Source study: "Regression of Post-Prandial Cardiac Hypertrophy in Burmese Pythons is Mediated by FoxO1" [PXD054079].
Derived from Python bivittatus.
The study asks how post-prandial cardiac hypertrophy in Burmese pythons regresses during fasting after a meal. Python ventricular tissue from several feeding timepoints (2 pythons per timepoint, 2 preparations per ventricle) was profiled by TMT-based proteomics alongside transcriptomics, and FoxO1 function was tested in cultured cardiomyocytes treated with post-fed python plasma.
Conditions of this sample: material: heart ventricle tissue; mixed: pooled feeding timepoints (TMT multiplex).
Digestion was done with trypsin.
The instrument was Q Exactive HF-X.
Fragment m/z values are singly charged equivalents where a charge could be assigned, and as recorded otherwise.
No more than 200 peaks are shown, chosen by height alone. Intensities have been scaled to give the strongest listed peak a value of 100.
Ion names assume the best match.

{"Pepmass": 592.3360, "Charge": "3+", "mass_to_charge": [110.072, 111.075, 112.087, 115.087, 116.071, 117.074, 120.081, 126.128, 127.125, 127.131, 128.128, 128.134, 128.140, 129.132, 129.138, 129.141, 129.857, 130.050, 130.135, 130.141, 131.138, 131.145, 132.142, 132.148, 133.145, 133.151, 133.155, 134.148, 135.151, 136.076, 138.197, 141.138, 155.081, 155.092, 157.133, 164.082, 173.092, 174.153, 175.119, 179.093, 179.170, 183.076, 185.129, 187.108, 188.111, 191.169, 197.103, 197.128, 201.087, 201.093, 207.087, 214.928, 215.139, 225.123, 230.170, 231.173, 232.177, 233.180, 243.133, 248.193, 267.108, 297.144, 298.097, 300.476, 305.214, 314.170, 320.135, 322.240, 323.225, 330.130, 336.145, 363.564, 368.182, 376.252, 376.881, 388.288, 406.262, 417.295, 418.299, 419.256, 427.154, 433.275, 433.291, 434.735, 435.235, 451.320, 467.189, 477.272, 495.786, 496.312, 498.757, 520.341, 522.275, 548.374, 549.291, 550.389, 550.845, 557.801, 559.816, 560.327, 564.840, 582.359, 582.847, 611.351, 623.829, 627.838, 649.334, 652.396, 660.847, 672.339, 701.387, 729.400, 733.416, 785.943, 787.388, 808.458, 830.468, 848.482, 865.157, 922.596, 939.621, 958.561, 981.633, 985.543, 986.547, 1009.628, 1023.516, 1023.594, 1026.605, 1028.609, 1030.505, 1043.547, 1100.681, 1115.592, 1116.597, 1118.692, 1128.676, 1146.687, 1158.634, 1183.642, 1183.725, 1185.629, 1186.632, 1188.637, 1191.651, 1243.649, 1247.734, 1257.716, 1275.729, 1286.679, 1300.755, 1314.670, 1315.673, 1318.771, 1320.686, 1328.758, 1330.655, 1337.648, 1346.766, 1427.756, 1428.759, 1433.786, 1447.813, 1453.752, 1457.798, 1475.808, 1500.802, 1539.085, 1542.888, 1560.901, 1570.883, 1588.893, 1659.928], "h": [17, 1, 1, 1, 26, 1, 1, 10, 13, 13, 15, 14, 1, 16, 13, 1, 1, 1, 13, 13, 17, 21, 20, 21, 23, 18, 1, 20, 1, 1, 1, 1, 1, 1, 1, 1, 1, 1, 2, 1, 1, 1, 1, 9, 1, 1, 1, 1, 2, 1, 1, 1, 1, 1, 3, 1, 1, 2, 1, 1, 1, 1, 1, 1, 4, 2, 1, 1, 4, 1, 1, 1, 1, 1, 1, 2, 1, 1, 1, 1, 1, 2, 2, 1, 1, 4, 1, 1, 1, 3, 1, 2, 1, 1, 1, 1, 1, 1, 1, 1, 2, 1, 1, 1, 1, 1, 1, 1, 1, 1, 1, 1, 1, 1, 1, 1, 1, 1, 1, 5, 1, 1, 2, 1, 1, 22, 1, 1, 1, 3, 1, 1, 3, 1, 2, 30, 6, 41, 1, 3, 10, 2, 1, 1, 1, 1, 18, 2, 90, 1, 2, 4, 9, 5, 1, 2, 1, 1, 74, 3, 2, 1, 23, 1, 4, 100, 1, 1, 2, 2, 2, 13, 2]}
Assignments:
1475.808: b8
1275.729: b6
1346.766: b7
1146.687: b5
1118.692: a5
116.071: y1
1447.813: a8
133.145: reporter ion
1009.628: b4
132.148: reporter ion
131.145: reporter ion
132.142: reporter ion
134.148: reporter ion
1247.734: a6
133.151: reporter ion
110.072: Imm-H
131.138: reporter ion
129.132: reporter ion
128.128: reporter ion
128.134: reporter ion
1588.893: b9
130.135: reporter ion
129.138: reporter ion
127.125: reporter ion
127.131: reporter ion
130.141: reporter ion
126.128: reporter ion
187.108: y2
1128.676: b5-H2O
1318.771: a7
922.596: b3
1457.798: b8-H2O
305.214: intact tag
496.312: b4-H2O^2+
1328.758: b7-H2O
1560.901: a9
981.633: a4
201.087: int(EA)
1257.716: b6-H2O
433.291: b2^2+
1659.928: b10
314.170: int(AEL)
564.840: b5-H2O^2+
1570.883: b9-H2O
433.275: b1
183.076: int(EA-H2O)
267.108: int(HE)
467.189: int(HEAE)
173.092: int(EA-CO)
243.133: int(EL)
111.075: Imm-H iso1
729.400: b8-H2O^2+
117.074: y1 iso1
830.468: b10^2+
330.130: int(EAE)
785.943: b9-H2O^2+
135.151: reporter ion
188.111: y2 iso1
128.140: reporter ion
225.123: int(EL-H2O)
185.129: int(LA)
133.155: reporter ion
157.133: int(LA-CO)
215.139: int(EL-CO)
129.141: reporter ion
Putative IDs:
* (tmtpro)-QK(tmtpro)GSHEAELAP (0.99)
Modified residues: a TMTpro tag on the N-terminus and a TMTpro tag on K2 | Elemental formula: C65[13C]14H129N17[15N]4O24 | Mass error: -0.5 ppm | Matched intensity: 87% | Bonds covered: 10 of 10 | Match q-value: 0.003 | Protein: Myoglobin (MB, A0A9F2N9H4) | Residues: 79-89 | Measured neutral mass: 1773.986 Da | Residues the ladder does not order: none